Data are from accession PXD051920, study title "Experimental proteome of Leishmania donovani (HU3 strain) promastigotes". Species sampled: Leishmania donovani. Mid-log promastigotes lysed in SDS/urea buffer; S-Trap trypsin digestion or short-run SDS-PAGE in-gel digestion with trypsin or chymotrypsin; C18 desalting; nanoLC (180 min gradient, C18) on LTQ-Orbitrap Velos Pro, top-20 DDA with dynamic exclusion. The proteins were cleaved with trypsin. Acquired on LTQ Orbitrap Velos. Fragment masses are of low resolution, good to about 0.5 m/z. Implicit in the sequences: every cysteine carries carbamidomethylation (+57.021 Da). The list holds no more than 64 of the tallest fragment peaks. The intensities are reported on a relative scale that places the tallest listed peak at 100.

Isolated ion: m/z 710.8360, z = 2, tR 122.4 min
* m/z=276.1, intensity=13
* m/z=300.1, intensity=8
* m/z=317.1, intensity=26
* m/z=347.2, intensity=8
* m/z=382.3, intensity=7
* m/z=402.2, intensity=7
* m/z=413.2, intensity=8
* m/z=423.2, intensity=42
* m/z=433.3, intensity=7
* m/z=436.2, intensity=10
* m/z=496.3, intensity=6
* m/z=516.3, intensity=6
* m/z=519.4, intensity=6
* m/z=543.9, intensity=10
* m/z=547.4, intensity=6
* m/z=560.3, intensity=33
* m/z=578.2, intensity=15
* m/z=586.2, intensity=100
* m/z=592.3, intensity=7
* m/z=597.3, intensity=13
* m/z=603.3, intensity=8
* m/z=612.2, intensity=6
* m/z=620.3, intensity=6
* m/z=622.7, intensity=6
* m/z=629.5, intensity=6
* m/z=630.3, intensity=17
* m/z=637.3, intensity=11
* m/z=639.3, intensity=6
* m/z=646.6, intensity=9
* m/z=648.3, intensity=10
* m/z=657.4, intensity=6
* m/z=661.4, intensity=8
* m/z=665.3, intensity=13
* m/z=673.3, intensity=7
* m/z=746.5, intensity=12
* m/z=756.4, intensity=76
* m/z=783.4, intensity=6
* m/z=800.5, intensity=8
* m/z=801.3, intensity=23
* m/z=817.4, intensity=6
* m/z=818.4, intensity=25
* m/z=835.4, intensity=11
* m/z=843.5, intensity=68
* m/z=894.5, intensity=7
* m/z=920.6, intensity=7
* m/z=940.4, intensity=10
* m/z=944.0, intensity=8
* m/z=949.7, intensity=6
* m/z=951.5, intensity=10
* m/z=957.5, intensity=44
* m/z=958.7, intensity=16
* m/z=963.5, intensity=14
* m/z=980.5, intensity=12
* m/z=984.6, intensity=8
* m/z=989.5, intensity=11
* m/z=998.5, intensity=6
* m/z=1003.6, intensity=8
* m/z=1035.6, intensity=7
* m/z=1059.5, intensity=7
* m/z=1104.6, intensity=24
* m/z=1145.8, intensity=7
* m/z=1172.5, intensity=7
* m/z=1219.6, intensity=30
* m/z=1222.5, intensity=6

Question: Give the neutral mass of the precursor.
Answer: 1419.657 Da. Working: subtract the proton mass 1.00728 from the m/z, then multiply by 2.

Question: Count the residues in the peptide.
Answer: It contains 12 residues.

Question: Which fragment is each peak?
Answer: 276.1: y2, 423.2: y3, 586.2: y4, 756.4: y6, 843.5: y7, 957.5: y8, 1104.6: y9, 1219.6: y10, 317.1: b3, 578.2: b5, 665.3: b6, 835.4: b8, 998.5: b9, 940.4: y8-NH3, 543.9: y9-H2O²⁺, 300.1: b3-NH3, 560.3: b5-H2O, 648.3: b6-NH3, 817.4: b8-H2O, 818.4: b8-NH3, 980.5: b9-H2O, 436.2: a4

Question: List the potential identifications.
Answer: SNDFNSGLYFTR
Confidence: 0.99

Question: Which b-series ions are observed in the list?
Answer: b3, b5, b6, b8 and b9.